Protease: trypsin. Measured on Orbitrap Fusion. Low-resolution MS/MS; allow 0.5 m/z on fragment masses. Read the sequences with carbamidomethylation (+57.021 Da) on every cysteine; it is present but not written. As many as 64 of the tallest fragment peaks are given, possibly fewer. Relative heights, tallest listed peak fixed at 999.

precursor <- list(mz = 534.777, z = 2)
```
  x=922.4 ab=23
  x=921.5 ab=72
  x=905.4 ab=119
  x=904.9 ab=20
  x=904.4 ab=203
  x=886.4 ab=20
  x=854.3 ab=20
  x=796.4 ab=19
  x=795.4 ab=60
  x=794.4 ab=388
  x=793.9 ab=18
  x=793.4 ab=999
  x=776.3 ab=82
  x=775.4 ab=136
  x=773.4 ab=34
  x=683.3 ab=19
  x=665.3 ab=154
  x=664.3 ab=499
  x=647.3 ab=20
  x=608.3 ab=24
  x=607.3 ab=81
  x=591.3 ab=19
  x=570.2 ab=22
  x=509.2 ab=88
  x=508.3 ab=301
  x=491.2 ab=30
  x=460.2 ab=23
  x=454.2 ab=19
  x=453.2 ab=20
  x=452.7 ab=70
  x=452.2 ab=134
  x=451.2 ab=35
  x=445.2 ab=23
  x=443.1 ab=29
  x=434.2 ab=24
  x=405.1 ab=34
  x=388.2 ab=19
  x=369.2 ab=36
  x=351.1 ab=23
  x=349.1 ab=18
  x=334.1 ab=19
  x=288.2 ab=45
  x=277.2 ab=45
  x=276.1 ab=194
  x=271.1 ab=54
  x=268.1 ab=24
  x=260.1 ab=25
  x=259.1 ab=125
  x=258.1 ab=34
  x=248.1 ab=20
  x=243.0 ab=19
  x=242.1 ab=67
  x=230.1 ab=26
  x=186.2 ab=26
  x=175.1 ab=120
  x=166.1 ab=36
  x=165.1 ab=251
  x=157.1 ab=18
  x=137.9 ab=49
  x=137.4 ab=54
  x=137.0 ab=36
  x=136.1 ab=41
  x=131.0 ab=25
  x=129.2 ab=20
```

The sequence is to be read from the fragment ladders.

In neutral form, the 2+ precursor at m/z 534.777 has a mass of 1067.539 Da.

y series, C-terminal end first, starting from the mass of water plus a proton (19.018):
y1 175.1: +156.1 = R
y2 288.2: +113.1 = L/I
y3 451.2: +163.0 = Y
y4 508.3: +57.1 = G
y5 607.3: +99.0 = V
y6 664.3: +57.0 = G
y7 793.4: +129.1 = E
y8 921.5: +128.1 = K/Q
From the last y ion to the whole peptide (MH+): 147.0 = F

b ladder, starting at 1.007 for a proton, read from the N-terminus:
b2 276.1: +275.1 = a mass that would fit C(+57.02) + D, or F + K/Q, or K/Q + M(+15.99)
b3 405.1: +129.0 = E

FQEGVGYLR, calculated mass 1067.540 Da, is the peptide that was matched. Note that the steps do not separate L from I or K from Q.

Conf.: 99%
Peak labels:
immonium Y	136.1
y1-H2O	157.1
y1	175.1
a2	248.1
b2-H2O	258.1
b2-NH3	259.1
y2-NH3	271.1
b2	276.1
y2	288.2
b3-NH3	388.2
b3	405.1
b4-NH3	445.2
y3	451.2
y8-H2O^2+	452.2
y4-NH3	491.2
y4	508.3
y4 iso1	509.2
y5	607.3
y5 iso1	608.3
y6-NH3	647.3
y6	664.3
y6 iso1	665.3
y7-H2O	775.4
y7	793.4
y8-NH3	904.4
y8	921.5
y8 iso1	922.4